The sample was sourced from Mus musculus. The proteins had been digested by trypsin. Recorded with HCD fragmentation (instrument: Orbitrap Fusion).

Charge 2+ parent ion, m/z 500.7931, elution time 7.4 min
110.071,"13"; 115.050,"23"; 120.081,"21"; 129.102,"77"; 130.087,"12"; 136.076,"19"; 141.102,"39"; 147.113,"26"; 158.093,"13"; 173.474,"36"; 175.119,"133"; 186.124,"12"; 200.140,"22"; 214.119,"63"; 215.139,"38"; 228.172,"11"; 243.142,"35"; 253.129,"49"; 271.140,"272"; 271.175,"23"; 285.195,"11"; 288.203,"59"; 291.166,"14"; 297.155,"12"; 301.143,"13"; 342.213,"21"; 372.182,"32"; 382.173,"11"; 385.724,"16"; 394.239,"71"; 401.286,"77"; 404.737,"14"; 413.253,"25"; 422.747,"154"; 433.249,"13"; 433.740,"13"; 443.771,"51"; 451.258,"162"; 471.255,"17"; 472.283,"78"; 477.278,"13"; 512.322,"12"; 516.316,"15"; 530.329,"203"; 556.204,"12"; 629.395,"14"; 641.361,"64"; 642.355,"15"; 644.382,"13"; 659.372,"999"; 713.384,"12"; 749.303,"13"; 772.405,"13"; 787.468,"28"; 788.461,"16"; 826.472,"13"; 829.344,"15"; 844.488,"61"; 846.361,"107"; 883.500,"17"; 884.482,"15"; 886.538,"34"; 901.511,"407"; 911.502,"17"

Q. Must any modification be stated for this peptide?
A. Yes. Mods: a diglycine remnant of ubiquitin on K2.

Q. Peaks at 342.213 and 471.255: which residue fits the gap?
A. Gap of 129.042 observed, consistent with residue mass 129.043 for glutamate (E).

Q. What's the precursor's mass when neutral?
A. Take the m/z, subtract 1.00728, multiply what remains by 2, and you get 999.572 Da.

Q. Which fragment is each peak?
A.
175.12,y1+
288.20,y2+
401.29,y3+
530.33,y4+
659.37,y5+
901.51,y6+
451.26,y6++
342.21,b2+
471.26,b3+
713.38,b5+
826.47,b6+
158.09,y1-NH3+
271.18,y2-NH3+
512.32,y4-H2O+
641.36,y5-H2O+
883.50,y6-H2O+
884.48,y6-NH3+

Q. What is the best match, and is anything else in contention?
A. VK[+114.0429]EELLR 0.99

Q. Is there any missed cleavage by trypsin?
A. No missed cleavages.

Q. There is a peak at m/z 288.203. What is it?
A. The peak at m/z 288.203 belongs to y2+, i.e. the last 2 residues (LR), charge 1+.

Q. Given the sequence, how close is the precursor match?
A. Compared with the calculated m/z (500.7929), the error amounts to +0.4 ppm.

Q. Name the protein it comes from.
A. Peptide-N(4)-(N-acetyl-beta-glucosaminyl)asparagine amidase (Ngly1, Q9JI78), residues 402 to 408.